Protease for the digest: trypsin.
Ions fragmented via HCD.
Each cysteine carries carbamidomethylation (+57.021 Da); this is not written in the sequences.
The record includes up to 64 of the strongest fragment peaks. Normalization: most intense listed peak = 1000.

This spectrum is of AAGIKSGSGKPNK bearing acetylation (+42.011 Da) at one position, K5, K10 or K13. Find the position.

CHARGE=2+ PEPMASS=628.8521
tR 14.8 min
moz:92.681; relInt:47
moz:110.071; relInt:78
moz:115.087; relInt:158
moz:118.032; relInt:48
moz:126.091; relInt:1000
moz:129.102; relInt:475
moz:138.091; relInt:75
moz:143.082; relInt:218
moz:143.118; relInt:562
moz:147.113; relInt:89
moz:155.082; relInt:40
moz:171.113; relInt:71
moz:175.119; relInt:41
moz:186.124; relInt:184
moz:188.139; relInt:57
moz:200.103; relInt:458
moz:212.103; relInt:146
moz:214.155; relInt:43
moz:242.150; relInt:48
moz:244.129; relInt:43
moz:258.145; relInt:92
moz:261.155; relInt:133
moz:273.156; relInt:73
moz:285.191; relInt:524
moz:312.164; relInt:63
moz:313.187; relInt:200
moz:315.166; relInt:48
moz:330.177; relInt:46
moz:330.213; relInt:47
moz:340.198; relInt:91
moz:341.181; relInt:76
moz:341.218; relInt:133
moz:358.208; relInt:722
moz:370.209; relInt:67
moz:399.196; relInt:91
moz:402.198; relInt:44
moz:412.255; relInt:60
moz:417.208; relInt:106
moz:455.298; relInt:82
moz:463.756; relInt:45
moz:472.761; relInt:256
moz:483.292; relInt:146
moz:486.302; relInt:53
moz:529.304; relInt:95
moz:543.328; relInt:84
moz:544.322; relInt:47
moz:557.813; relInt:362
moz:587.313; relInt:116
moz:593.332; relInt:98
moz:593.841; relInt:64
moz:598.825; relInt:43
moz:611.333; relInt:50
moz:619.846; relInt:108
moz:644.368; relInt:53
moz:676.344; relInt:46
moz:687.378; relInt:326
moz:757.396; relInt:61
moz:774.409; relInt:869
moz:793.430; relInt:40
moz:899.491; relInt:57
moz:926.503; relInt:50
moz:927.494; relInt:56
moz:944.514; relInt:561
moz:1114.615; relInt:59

The modification must be on K5, not on K10, to fit b5 at 483.292, y7 at 687.378 and y8 at 774.409. Localization to K5 is in line with y3 at 358.208, y7 at 687.378 and y8 at 774.409; localization to K13 is not. So it is K5: AAGIK(ac)SGSGKPNK.

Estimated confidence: probable, 90%
Annotation:
m/z 147.113: y1 +K
m/z 261.155: y2 +N
m/z 358.208: y3 +P
m/z 486.302: y4 +K
m/z 543.328: y5 +G
m/z 687.378: y7 +GS
m/z 774.409: y8 +S
m/z 944.514: y9 +K(ac)
m/z 472.761: y9(2+)
m/z 529.304: y10(2+) +I
m/z 1114.615: y11 +G
m/z 557.813: y11(2+)
m/z 593.332: y12(2+) +A
m/z 143.082: b2 +AA
m/z 200.103: b3 +G
m/z 313.187: b4 +I
m/z 483.292: b5 +K(ac)
m/z 899.491: b10
m/z 129.102: y1-H2O
m/z 244.129: y2-NH3
m/z 340.198: y3-H2O
m/z 341.181: y3-NH3
m/z 926.503: y9-H2O
m/z 927.494: y9-NH3
m/z 463.756: y9-H2O(2+)
m/z 115.087: a2
m/z 285.191: a4
m/z 455.298: a5
m/z 619.846: precursor-H2O(2+)
m/z 171.113: internal-GI
m/z 186.124: internal-GK
m/z 212.103: internal-PN
m/z 242.150: internal-AGI
m/z 258.145: internal-K(ac)S
m/z 273.156: internal-SGK
m/z 315.166: internal-K(ac)SG
m/z 330.177: internal-GSGK
m/z 341.218: internal-GIK(ac)
m/z 370.209: internal-SGKP
m/z 402.198: internal-K(ac)SGS
m/z 412.255: internal-AGIK(ac)
m/z 126.091: immonium K(ac)-NH3
m/z 143.118: immonium K(ac)